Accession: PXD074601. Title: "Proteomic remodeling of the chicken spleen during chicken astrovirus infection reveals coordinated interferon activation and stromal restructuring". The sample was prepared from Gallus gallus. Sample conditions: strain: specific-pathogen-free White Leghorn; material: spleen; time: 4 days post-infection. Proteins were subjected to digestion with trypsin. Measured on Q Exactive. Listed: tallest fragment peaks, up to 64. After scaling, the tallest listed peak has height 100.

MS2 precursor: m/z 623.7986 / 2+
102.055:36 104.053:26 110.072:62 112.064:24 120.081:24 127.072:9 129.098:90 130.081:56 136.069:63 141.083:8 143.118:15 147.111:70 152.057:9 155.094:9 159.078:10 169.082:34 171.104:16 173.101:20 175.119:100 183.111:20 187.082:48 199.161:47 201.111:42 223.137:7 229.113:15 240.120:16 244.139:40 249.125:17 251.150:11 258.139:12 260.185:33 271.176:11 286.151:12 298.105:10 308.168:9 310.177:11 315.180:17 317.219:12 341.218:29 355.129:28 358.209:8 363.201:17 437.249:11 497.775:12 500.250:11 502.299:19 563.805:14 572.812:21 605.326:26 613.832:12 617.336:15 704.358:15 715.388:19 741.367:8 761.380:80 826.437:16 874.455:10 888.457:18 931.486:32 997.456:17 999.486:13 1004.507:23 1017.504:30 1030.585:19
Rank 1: EGEGLGSDGQGIK
Confidence: very high
PTMs: none
Chemical formula: C50H83N15O22
Calculated monoisotopic mass: 1245.5837 Da
Matched intensity: 20%
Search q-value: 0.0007
From protein: SURP and G-patch domain-containing protein 1 (SUGP1, A0A8V1AGU6)
Position in protein: 667-679
Taxon: Gallus gallus
Observed mass: 1245.583 Da
Order taken from the database: E1-E3, S7-D8, G9-Q10, G11-I12
Labelled peaks: 102.055 is a1, 147.111 is y1, 159.078 is a2, 298.105 is b3-H2O, 317.219 is y3, 355.129 is b4-H2O, 502.299 is y5, 704.358 is y7, 761.380 is y8, 874.455 is y9, 931.486 is y10